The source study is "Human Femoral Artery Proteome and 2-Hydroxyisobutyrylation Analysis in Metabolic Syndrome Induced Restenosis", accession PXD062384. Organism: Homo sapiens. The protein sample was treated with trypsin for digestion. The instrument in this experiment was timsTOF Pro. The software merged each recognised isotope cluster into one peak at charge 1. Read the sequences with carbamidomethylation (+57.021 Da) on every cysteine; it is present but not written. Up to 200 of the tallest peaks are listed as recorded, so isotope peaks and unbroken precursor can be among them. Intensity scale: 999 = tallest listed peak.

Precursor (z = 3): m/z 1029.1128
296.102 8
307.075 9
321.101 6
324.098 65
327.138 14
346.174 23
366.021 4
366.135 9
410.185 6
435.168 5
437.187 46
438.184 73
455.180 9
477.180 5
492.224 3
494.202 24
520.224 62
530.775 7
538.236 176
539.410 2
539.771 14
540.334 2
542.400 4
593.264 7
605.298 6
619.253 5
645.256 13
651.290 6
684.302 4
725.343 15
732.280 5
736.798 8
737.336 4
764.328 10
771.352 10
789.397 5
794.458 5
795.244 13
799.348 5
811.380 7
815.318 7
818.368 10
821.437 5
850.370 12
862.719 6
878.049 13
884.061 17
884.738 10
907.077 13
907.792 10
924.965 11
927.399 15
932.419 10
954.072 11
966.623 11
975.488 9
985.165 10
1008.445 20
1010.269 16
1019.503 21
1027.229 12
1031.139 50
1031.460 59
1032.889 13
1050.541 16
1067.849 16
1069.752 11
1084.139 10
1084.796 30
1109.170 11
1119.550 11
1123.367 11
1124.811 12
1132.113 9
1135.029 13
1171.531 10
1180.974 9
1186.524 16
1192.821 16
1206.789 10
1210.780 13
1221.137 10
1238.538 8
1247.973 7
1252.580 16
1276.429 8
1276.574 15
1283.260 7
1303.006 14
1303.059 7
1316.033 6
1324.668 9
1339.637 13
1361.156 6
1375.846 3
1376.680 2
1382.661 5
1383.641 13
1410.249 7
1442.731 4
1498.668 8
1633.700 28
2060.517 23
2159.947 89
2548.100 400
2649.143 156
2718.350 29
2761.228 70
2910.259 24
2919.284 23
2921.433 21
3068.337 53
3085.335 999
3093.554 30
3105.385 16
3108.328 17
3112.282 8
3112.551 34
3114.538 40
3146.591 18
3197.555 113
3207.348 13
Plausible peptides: {"YCLTPEYPELGEPAHNHHAHN[+0.9840]YYNSA": "20%", "YCLTPEYPELGEPAHN[+0.9840]HHAHNYYNSA": "20%", "YCLTPEYPELGEPAHNHHAHNYYN[+0.9840]SA": "15%"}
Precursor neutral mass: 3084.317 Da
Fragment assignments, taking the likeliest candidate: y6 (732.280); y14 (1633.700); y18++ (1031.460); y22 (2548.100); y23 (2649.143); b2 (324.098); b3 (437.187); b4 (538.236); b6 (764.328); b7 (927.399); b25++ (1498.668); b4-H2O (520.224); a2 (296.102); precursor (3085.335)